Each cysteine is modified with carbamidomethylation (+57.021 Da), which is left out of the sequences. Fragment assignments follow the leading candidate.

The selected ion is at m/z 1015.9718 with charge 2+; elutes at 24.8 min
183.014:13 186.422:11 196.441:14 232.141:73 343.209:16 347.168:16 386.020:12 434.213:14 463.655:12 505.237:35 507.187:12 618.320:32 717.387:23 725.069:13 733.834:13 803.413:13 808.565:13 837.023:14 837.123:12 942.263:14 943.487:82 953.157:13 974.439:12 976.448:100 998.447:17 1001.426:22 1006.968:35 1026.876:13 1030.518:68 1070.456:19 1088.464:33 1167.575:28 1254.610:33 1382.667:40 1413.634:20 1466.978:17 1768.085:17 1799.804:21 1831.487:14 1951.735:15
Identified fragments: y2 +GR (232.141), y3 +D (347.168), y5 +GT (505.237), y6 +L (618.320), y7 +V (717.387), y9 +PE (943.487), y10 +S (1030.518), y11 +H (1167.575), y12 +S (1254.610), y14 +GA (1382.667), b12 (1001.426), b13 +S (1088.464), b16 +PEV (1413.634), b20 (1799.804), b13-18 (1070.456), precursor-18^2 (1006.968)
ID: VGGSSSSSGASHSPEVLGTDGR
ID confidence: very likely
Next best: n/a
Mods: none
Calculated monoisotopic mass: 2029.9301 Da
Matched intensity: 58%
Cleavages seen: 10 of 21
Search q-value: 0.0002

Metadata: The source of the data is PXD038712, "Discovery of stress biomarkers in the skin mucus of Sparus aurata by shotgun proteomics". Sample origin: Sparus aurata. Experimental condition: material: skin mucus; treatment: hypoxia. Proteins were cut into peptides with trypsin. Source instrument: Q Exactive.